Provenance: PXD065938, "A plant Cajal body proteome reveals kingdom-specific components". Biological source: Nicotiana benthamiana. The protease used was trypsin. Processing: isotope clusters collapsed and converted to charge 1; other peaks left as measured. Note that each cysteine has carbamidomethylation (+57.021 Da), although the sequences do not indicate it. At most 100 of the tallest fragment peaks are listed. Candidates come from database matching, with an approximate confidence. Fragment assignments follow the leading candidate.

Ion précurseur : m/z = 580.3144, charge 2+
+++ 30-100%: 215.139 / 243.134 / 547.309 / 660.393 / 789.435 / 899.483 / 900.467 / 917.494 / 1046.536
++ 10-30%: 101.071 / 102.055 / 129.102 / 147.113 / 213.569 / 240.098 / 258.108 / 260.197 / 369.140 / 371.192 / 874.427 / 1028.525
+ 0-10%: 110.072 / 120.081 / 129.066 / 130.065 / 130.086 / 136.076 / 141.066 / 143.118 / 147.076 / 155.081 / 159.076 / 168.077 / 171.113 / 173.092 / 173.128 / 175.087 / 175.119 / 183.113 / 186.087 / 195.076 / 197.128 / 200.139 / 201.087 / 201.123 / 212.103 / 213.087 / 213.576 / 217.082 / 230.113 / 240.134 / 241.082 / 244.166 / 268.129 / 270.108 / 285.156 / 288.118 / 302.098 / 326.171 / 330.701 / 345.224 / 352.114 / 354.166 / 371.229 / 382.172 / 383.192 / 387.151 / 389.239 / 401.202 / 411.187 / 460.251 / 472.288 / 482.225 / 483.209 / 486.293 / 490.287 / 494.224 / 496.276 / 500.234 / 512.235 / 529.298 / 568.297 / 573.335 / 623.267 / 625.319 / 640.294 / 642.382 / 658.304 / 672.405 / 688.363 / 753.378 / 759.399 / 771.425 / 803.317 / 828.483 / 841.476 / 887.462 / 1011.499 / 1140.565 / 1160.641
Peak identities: 147.11 y1 +K; 260.20 y2 +I; 389.24 y3 +E; 490.29 y4 +T; 547.31 y5 +G; 660.39 y6 +L; 330.70 y6 2+; 789.44 y7 +E; 917.49 y8 +Q; 1046.54 y9 +E; 243.13 b2 +IE; 371.19 b3 +Q; 500.23 b4 +E; 129.10 y1-H2O; 130.09 y1-NH3; 371.23 y3-H2O; 529.30 y5-H2O; 642.38 y6-H2O; 771.43 y7-H2O; 899.48 y8-H2O; 900.47 y8-NH3; 1028.53 y9-H2O; 354.17 b3-NH3; 482.23 b4-H2O; 483.21 b4-NH3; 753.38 b7-H2O; 215.14 a2; 141.07 int. GT-H2O; 143.12 int. LG-CO; 159.08 int. GT; 171.11 int. LG; 230.11 int. EQ-CO; 240.10 int. EQ-H2O; 258.11 int. EQ; 270.11 int. GTE-H2O; 288.12 int. GTE; 369.14 int. EQE-H2O; 387.15 int. EQE; 401.20 int. ELGT; 101.07 immonium Q; 102.06 immonium E
Suggested sequence: IEQELGTEIK
Reliability: confident
Modifications: none; Calculated monoisotopic mass: 1158.6132 Da; Error: +0.9 ppm; Share of listed intensity explained: 77%; Backbone bonds with an ion: 9 of 9; Observed mass: 1158.614 Da; Order not shown by the fragments: none